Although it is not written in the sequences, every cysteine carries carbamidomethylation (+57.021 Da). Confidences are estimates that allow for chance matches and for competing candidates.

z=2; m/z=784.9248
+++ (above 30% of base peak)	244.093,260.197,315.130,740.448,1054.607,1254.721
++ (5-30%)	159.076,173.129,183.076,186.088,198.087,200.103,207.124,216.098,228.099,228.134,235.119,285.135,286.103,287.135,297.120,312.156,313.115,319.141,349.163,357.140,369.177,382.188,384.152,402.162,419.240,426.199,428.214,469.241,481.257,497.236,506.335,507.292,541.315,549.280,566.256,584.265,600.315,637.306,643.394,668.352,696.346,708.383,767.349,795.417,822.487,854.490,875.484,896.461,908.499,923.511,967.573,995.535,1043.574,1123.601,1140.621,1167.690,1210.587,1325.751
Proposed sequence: DAGASISLNPHFVKL (prob. 99%)
Mods: none | Formula: C71H113N19O21 | Calculated mass: 1567.8358 Da | Matched intensity: 62% | Bond coverage: 11 of 14 | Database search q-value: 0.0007 | Measured neutral mass: 1567.835 Da | Stretches of unproven order: D1-G3, K14-L15
Peak assignments: 244.09 b3 | 1054.61 y9 | 740.45 y6 | 315.13 b4 | 1254.72 y11 | 260.20 y2 | 384.15 b5-H2O | 235.12 PH internal | 159.08 a2 | 481.26 PHFV internal | 1167.69 y10 | 854.49 y7 | 382.19 PHF internal | 402.16 b5 | 643.39 y5 | 967.57 y8 | 506.34 y4 | 285.14 HF internal | 287.14 a4 | 297.12 b4-H2O | 216.10 a3 | 497.24 b6-H2O | 584.27 b7-H2O | 207.12 PH-CO internal | 349.16 NPH internal | 1210.59 b12 | 1325.75 y12 | 200.10 AGA internal | 228.13 LN internal

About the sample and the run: Organism: Caenorhabditis elegans. Experimental condition: strain: syp-4::ha(ie29); gfp::cosa-1(meIs8); genotype: HA-tagged SYP-4, GFP-tagged COSA-1; material: meiotic nuclei from germline; time: young adult (48 hours after L1); medium: peptone-enriched nematode growth medium with E. coli OP50; treatment: bait: anti-HA antibody (SYP-4::HA); extract: anti-HA immunoprecipitation, in-gel digestion. The peptides result from digestion with chymotrypsin.